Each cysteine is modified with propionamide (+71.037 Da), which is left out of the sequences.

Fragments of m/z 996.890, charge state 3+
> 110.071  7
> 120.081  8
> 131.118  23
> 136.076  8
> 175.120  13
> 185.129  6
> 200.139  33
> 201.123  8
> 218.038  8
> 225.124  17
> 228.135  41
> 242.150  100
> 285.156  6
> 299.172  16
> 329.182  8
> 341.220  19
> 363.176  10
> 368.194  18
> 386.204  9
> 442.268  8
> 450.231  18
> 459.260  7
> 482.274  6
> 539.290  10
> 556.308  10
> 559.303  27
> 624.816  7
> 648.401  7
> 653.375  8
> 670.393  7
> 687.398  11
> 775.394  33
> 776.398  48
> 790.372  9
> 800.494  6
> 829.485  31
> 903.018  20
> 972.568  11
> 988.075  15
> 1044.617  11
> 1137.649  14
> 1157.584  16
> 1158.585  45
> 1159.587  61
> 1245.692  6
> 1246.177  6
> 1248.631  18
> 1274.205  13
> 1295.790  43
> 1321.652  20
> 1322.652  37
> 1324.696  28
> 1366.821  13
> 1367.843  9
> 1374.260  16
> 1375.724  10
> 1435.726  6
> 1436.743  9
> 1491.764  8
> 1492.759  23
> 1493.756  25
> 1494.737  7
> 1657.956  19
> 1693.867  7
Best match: IQVTGSEGELGIFPGHAPLLTAIKPGMVR
Certainty: firm, 99%
Alternative assignments: nothing close
Modified residues: none | Elemental formula: C135H222N36O38S | Calculated monoisotopic mass: 2987.6266 Da | Bonds covered: 16 of 28 | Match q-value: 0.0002 | Neutral mass: 2987.648 Da | Order not shown by the fragments: I1-Q2, S6-E7, G8-E9, G11-I12, P14-H16, P18-L20, T21-A22, P25-V28
Annotation:
* 242.150 = b2+
* 1295.790 = y12+
* 228.135 = int QV
* 200.139 = int QV-CO
* 829.485 = y16++
* 559.303 = y5+
* 903.018 = y17++
* 341.220 = b3+
* 1657.956 = y16+
* 225.124 = b2-NH3+
* 1374.260 = y27++
* 988.075 = y19++
* 1137.649 = y22++
* 1366.821 = y13+
* 175.120 = y1+
* 1274.205 = y25++
* 1044.617 = y20++
* 972.568 = y9+
* 687.398 = y6+
* 363.176 = int PGHA
* 386.204 = int QVTG
* 201.123 = int VT
* 120.081 = imm F
* 329.182 = int QVT
* 442.268 = b4+
* 1693.867 = b17+
* 110.071 = imm H
* 648.401 = y12++
* 185.129 = int AI
* 1245.692 = y24++
* 800.494 = y7+

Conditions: Cleavage enzyme: trypsin. Mass spectrometer used: Q Exactive.